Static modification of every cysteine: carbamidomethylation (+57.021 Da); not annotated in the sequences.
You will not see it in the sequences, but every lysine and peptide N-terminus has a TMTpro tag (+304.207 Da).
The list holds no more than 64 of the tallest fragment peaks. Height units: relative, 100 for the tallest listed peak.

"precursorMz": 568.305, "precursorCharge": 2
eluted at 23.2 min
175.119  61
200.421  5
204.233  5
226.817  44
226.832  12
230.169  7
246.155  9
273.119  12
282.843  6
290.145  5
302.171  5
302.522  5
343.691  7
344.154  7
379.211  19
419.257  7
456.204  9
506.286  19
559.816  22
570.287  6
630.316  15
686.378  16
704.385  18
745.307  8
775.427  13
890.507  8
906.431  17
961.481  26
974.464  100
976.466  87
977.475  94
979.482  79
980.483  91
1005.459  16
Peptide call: GGSPTAADR
Reliability: 99%
Modifications: only the fixed ones
Chemical formula: C40[13C]7H79N13[15N]2O17
Theoretical neutral mass: 1134.5954 Da
Bond coverage: 6 of 8
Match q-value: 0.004
Observed mass: 1134.595 Da
Order taken from the database: G1-G2, P4-T5
Annotation:
175.119  61 y1
200.421  5 ?
204.233  5 ?
226.817  44 ?
226.832  12 ?
230.169  7 ?
246.155  9 ?
273.119  12 y2-17
282.843  6 ?
290.145  5 y2
302.171  5 ?
302.522  5 ?
343.691  7 ?
344.154  7 y3-17
379.211  19 ?
419.257  7 b2
456.204  9 internal PTAAD
506.286  19 b3
559.816  22 ?
570.287  6 ?
630.316  15 y6
686.378  16 b5-18
704.385  18 b5
745.307  8 ?
775.427  13 b6
890.507  8 ?
906.431  17 ?
961.481  26 b8
974.464  100 ?
976.466  87 ?
977.475  94 ?
979.482  79 ?
980.483  91 ?
1005.459  16 ?

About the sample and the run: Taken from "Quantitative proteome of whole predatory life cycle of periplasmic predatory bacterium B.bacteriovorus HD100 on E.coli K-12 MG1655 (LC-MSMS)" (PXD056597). Taxon: Bdellovibrio bacteriovorus HD100. The sample: strain: HD100 and K-12 MG1655; material: cell pellet; genotype: wild type; medium: Ca/HEPES buffer. Peptides were produced with trypsin as the protease. Spectra from Orbitrap Fusion Lumos.